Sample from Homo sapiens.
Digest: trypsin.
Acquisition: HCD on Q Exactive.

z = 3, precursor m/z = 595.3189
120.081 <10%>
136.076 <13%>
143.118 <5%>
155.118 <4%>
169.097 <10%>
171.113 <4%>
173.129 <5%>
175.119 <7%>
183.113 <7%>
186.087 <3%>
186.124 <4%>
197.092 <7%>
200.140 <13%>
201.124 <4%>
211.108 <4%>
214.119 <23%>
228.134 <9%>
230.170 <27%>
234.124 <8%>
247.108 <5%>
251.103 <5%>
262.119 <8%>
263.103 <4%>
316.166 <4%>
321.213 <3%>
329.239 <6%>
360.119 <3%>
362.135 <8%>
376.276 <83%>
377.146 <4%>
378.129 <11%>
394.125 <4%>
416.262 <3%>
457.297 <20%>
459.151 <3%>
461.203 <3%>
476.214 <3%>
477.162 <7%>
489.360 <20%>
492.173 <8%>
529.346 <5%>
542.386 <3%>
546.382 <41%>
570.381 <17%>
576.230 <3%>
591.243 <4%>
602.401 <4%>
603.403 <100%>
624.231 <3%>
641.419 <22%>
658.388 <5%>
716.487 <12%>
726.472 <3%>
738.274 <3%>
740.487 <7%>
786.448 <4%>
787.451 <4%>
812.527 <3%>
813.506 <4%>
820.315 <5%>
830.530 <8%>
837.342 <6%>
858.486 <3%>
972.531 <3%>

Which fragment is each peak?
603.403 [y4+] | 376.276 [y1+] | 546.382 [y3+] | 230.170 [cleaved tag] | 214.119 [b2+] | 489.360 [y2+] | 200.140 [int(NL-CO)] | 136.076 [imm(Y)] | 716.487 [y5+] | 378.129 [int(FDD)] | 120.081 [imm(F)] | 228.134 [int(NL)] | 830.530 [y6+] | 492.173 [int(NFDD)] | 262.119 [int(NF)] | 234.124 [int(NF-CO)] | 183.113 [int(TV-H2O)] | 197.092 [b2-NH3+] | 837.342 [b7-H2O+] | 143.118 [int(LG-CO)] | 173.129 [int(TV-CO)] | 171.113 [int(LG)] | 201.124 [int(TV)] | 377.146 [int(NFD)] | 591.243 [b5+] | 186.124 [a2+] | 394.125 [int(DDY)] | 813.506 [y6-NH3+] | 263.103 [int(FD)] | 476.214 [b4+]

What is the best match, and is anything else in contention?
VNFDDYTVNLGGLK[+229.1629]
Confidence in the match: 0.99

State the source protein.
Glutamine--fructose-6-phosphate aminotransferase [isomerizing] 1 (GFPT1, Q06210), residues 362 to 375.